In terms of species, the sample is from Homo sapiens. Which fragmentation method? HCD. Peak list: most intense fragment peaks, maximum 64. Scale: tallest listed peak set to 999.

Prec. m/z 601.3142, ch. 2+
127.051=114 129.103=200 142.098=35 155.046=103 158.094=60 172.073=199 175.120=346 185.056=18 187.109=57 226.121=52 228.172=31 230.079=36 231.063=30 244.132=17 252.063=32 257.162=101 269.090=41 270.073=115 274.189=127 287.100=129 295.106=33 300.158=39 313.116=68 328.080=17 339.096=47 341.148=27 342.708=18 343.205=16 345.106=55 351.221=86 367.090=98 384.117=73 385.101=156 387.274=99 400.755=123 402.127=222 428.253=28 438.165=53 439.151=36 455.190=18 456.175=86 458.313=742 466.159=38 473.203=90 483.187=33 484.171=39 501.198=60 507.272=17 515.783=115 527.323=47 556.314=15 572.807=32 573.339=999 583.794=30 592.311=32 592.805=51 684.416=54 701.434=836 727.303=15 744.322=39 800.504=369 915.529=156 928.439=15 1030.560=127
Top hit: GNDDVKDAIVR (99%)
Modified residues: none
Mass error: +3.3 ppm
Matched intensity: 83%
Backbone bonds with an ion: 10 of 10
Source protein: Armadillo repeat-containing protein 6 (ARMC6, Q6NXE6)
Location: 356-366
Precursor neutral mass: 1200.614 Da
Order taken from the database: none
Marked peaks: y1+ (175.12), y2+ (274.19), y3+ (387.27), y4+ (458.31), y5+ (573.34), y6+ (701.43), y6++ (351.22), y7+ (800.50), y7++ (400.76), y8+ (915.53), y9+ (1030.56), y9++ (515.78), y10++ (572.81), b2+ (172.07), b3+ (287.10), b4+ (402.13), b5+ (501.20), b7+ (744.32), b9+ (928.44), y1-NH3+ (158.09), y2-NH3+ (257.16), y5-NH3+ (556.31), y6-NH3++ (342.71), y9-NH3++ (507.27), b2-NH3+ (155.05), b3-H2O+ (269.09), b3-NH3+ (270.07), b4-H2O+ (384.12), b4-NH3+ (385.10), b5-H2O+ (483.19), b5-NH3+ (484.17), a5+ (473.20), p-H2O++ (592.31), p-NH3++ (592.81), int VK (228.17), int ND (230.08), int DD (231.06), int KD (244.13), int DAI (300.16), int NDD (345.11), int KDAI (428.25)